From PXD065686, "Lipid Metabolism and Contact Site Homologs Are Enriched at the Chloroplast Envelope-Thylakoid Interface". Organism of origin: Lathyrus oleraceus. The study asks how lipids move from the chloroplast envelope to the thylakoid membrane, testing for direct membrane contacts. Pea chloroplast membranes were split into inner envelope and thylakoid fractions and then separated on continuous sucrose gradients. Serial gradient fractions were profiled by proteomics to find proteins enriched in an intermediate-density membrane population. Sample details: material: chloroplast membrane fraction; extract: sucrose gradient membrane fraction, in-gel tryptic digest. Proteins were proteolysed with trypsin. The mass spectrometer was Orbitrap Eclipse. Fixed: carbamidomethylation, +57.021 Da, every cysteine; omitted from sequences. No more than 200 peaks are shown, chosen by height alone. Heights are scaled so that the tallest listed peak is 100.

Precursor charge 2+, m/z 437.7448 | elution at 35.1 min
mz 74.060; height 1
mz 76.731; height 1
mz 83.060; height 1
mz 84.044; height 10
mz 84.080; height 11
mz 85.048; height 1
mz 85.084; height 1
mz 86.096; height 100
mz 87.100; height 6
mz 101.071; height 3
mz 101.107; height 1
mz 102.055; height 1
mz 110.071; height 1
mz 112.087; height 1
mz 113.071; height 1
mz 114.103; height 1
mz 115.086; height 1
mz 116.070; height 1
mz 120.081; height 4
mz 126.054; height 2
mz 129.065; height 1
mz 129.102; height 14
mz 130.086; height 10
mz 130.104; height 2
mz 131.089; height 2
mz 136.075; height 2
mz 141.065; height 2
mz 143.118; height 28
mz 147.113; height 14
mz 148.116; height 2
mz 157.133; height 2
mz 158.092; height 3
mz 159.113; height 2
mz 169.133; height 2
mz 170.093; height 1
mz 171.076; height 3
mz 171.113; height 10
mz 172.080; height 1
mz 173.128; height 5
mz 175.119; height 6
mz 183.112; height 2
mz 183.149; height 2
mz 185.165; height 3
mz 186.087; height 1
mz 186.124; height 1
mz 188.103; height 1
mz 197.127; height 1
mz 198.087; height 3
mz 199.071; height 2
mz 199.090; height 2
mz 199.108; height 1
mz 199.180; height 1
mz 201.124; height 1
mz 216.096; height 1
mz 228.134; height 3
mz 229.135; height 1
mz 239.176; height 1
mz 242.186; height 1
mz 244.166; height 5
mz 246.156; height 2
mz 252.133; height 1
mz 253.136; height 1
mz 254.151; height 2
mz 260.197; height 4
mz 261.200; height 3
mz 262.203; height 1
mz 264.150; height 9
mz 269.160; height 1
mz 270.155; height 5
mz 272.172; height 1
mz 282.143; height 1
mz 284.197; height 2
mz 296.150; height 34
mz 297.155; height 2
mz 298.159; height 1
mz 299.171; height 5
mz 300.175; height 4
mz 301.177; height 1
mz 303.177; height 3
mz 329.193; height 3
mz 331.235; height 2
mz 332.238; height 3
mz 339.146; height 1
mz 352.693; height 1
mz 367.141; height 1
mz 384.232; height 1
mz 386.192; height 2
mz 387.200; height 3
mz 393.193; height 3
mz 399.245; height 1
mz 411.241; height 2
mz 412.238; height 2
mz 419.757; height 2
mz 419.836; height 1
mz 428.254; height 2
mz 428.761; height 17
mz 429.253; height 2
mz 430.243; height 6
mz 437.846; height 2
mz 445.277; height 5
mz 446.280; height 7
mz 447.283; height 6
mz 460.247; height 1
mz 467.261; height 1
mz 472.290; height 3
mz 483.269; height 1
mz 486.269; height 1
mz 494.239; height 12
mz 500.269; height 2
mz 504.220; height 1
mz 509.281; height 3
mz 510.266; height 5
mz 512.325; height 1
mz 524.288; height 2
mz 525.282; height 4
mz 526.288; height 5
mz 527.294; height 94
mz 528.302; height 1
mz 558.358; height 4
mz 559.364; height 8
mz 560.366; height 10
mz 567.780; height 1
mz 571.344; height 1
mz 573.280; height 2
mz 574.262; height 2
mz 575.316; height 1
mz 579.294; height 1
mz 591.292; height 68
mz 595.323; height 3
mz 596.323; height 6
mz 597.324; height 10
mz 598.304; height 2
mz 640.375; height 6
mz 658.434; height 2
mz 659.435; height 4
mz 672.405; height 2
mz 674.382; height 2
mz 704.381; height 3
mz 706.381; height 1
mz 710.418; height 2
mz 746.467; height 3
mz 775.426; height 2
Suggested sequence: GLIPTM[Oxidation]AR (99%)
Modified residues: oxidation on M6
Molecular formula: C37H67N11O11S
Calculated monoisotopic mass: 873.4742 Da
Matched intensity: 55%
Backbone bonds with an ion: 6 of 7
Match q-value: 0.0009
Order not shown by the fragments: G1-L2
Peak annotations: 175.119 is y1, 246.156 is y2, 393.193 is y3, 494.239 is y4, 591.292 is y5, 296.150 is y5++, 704.381 is y6, 352.693 is y6++, 171.113 is b2, 284.197 is b3, 158.092 is y1-NH3, 329.193 is y3-CH4SO, 430.243 is y4-CH4SO, 527.294 is y5-CH4SO, 573.280 is y5-H2O, 574.262 is y5-NH3, 264.150 is y5-CH4SO++, 640.375 is y6-CH4SO, 143.118 is a2, 199.108 is internal-PT, 74.060 is imm(T), 86.096 is imm(L/I), 112.087 is imm(R-NH3), 87.100 is imm(L/I) iso1
Further peaks fit a co-eluting peptide: QSVINALK (2+), giving 147.113 is y1, 260.197 is y2, 331.235 is y3, 428.254 is b4, 445.277 is y4, 558.358 is y5